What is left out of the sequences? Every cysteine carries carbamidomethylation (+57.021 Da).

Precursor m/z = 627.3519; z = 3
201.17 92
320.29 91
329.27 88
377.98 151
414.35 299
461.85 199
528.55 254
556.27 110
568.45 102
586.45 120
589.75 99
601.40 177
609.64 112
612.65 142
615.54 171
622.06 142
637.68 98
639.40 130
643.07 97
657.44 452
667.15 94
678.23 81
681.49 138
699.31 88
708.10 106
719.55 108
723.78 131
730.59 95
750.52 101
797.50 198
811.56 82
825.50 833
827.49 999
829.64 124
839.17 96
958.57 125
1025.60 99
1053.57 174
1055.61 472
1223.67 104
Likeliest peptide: SRLQTAPAPMPDLKNIK - 0.99
Modifications: none | Elemental formula: C82H142N24O24S | Error: -0.6 ppm | Intensity explained: 65% | Backbone bonds with an ion: 8 of 16 | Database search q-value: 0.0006 | Protein: Microtubule-associated protein (LOC110082048, A0ABM5GRP7) | Protein's organism: Pogona vitticeps
Fragment ions: y8+++ or b6-H2O++ (320.29), a3 or b6++ (329.27), b7++ (377.98), y7++ (414.35), b9++ (461.85), y9++ (528.55), b5 (586.45), y11++ (612.65), y5 (615.54), b6 (657.44), y6 (730.59), b8 (825.50), y7 (827.49), y8 (958.57), b10 (1053.57), y9 (1055.61), y11 (1223.67)

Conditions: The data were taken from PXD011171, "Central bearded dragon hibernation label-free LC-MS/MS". Sample origin: Pogona vitticeps. Digestion protease: trypsin. Data acquired on Orbitrap Fusion Lumos. MS2 resolution: low (0.5 m/z tolerance).